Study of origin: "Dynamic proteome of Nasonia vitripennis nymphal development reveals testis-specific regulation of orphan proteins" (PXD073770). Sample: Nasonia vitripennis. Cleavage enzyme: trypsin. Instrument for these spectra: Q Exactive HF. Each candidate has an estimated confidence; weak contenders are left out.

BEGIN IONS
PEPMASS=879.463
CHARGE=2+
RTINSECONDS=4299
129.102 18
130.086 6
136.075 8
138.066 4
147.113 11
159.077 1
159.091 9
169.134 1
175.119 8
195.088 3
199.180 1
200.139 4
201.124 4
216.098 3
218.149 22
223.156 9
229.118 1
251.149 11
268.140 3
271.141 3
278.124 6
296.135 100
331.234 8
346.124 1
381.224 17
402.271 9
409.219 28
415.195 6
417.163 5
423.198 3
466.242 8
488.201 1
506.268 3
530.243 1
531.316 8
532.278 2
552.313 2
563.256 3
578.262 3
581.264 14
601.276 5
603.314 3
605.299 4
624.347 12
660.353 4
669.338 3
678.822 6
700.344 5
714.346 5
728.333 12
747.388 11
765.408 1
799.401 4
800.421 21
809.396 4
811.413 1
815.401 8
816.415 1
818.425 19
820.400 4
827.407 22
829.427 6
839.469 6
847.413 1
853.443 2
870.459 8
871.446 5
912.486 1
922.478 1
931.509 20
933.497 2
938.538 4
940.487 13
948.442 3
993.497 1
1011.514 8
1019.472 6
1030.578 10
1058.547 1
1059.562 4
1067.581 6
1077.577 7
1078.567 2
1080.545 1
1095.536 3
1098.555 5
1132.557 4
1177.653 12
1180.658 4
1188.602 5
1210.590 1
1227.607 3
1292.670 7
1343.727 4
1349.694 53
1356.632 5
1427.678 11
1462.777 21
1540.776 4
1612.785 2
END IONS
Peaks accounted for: [(147.113, "y1 +K"), (218.149, "y2 +A"), (331.234, "y3 +I"), (402.271, "y4 +A"), (531.316, "y5 +E"), (660.353, "y6 +E"), (747.388, "y7 +S"), (818.425, "y8 +A"), (931.509, "y9 +I"), (1030.578, "y10 +V"), (1177.653, "y11 +F"), (1292.670, "y12 +D"), (1349.694, "y13 +G"), (1462.777, "y14 +I"), (800.421, "y15++ +H"), (159.077, "b2 +TG"), (296.135, "b3 +H"), (409.219, "b4 +I"), (466.242, "b5 +G"), (581.264, "b6 +D"), (728.333, "b7 +F"), (827.407, "b8 +V"), (940.487, "b9 +I"), (1011.514, "b10 +A"), (506.268, "b10++"), (1098.555, "b11 +S"), (1227.607, "b12 +E"), (1356.632, "b13 +E"), (678.822, "b13++"), (1427.678, "b14 +A"), (714.346, "b14++"), (1540.776, "b15 +I"), (129.102, "y1-H2O"), (130.086, "y1-NH3"), (200.139, "y2-H2O"), (201.124, "y2-NH3"), (278.124, "b3-H2O"), (563.256, "b6-H2O"), (809.396, "b8-H2O"), (922.478, "b9-H2O"), (1080.545, "b11-H2O"), (605.299, "b12-H2O++"), (268.140, "a3"), (381.224, "a4"), (700.344, "a7"), (870.459, "parent-H2O++"), (195.088, "int. GH"), (223.156, "int. HI-CO"), (251.149, "int. HI"), (346.124, "int. SEE"), (417.163, "int. ASEE"), (423.198, "int. HIGD")]
Peptide: TGHIGDFVIASEEAIAK (90%)
Modified residues: none; Calculated mass: 1756.8996 Da; Matched intensity: 77%; Bond coverage: 15 of 16; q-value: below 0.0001; From protein: Alanine--tRNA ligase (A0A7M7QGL2); Neutral mass: 1756.911 Da